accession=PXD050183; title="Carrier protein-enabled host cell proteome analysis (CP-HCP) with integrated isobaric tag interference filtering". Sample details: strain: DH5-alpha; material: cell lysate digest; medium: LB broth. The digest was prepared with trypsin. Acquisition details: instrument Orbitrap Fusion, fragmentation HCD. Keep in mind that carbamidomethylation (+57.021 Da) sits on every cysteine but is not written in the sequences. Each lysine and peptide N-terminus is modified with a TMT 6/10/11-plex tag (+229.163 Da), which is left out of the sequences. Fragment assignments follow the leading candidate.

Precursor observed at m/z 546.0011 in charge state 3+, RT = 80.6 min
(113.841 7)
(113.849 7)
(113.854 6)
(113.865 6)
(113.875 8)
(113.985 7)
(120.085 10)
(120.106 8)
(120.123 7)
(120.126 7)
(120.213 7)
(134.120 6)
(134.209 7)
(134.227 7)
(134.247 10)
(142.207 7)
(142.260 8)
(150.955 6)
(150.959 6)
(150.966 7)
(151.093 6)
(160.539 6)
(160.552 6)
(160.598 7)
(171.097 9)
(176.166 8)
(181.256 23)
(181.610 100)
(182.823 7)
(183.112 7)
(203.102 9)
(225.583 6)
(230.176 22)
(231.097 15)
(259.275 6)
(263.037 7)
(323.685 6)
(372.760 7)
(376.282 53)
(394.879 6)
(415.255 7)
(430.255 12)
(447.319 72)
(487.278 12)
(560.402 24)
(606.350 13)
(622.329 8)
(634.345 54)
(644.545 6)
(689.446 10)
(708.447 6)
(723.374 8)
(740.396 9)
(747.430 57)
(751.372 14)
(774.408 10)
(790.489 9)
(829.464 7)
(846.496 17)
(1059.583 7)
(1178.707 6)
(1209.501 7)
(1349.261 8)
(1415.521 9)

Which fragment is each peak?
447.319 y2; 747.430 b5; 634.345 b4; 376.282 y1; 560.402 y3; 846.496 b6; 606.350 a4; 487.278 b3; 430.255 b2; 689.446 y4; 790.489 y5

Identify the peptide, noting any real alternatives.
AEGFLVTEIAK 99%

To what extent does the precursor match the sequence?
The error is +10.1 ppm relative to the theoretical m/z of 545.9956.

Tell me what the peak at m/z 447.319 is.
It is y2 at m/z 447.319: the last 2 residues (AK), charge 1+.